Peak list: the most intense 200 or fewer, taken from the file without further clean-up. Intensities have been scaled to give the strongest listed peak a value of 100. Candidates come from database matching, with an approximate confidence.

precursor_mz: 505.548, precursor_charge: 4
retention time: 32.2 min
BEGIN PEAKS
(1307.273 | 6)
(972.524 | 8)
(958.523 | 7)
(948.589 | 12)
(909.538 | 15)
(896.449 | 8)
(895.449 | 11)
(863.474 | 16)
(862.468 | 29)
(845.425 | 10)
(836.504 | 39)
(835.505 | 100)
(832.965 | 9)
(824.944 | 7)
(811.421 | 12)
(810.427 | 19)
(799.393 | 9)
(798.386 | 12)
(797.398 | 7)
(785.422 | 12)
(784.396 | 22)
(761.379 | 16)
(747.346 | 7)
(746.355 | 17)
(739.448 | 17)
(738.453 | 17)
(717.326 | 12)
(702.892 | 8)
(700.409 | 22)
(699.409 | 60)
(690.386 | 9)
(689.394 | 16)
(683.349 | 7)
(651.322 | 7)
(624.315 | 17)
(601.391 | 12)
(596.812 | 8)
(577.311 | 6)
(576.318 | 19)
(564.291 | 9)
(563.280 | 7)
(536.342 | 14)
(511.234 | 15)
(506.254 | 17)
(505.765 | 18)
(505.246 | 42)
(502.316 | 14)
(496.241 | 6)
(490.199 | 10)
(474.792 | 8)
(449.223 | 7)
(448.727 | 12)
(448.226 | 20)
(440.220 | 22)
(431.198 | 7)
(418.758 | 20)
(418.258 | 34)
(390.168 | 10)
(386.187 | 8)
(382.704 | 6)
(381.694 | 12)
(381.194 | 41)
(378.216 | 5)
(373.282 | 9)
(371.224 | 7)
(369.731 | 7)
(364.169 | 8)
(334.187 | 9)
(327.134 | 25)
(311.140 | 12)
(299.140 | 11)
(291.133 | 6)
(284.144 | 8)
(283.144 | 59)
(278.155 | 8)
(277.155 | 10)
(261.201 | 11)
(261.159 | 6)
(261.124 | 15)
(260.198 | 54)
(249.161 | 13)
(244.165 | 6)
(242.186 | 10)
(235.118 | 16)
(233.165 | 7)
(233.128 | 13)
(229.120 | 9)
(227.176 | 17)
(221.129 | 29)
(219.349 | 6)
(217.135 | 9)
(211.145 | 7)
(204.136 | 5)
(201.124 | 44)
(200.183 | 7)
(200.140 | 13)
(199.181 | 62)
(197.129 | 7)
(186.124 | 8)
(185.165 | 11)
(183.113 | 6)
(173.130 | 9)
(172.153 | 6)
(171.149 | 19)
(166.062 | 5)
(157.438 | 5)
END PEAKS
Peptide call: IIKPYENNVIPHVLEIK, 99%
Modified residues: none
Monoisotopic mass: 2018.1564 Da
Matched intensity: 31%
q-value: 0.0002
Neutral mass: 2018.163 Da
Residues whose order the peaks leave open: P4-Y5, E6-N8, L14-E15, I16-K17
Marked peaks:
199.181  a2
200.183  a2 isotope
227.176  b2
242.186  y2-H2O
260.198  y2
261.201  y2 isotope
334.187  int(PHV)
369.731  y6(2+)
371.224  y3-H2O
390.168  int(PYE)
418.258  y7(2+)
418.758  y7(2+) isotope
474.792  y8(2+)
502.316  y4
576.318  int(PHVLE)
601.391  y5
702.892  y12(2+)
717.326  int(PYENNV)
738.453  y6
832.965  y14(2+)
835.505  y7
836.504  y7 isotope
948.589  y8
972.524  b8

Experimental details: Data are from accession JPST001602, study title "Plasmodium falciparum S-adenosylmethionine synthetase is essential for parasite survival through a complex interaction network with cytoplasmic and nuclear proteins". The sample was digested using trypsin. Fragmentation type: HCD.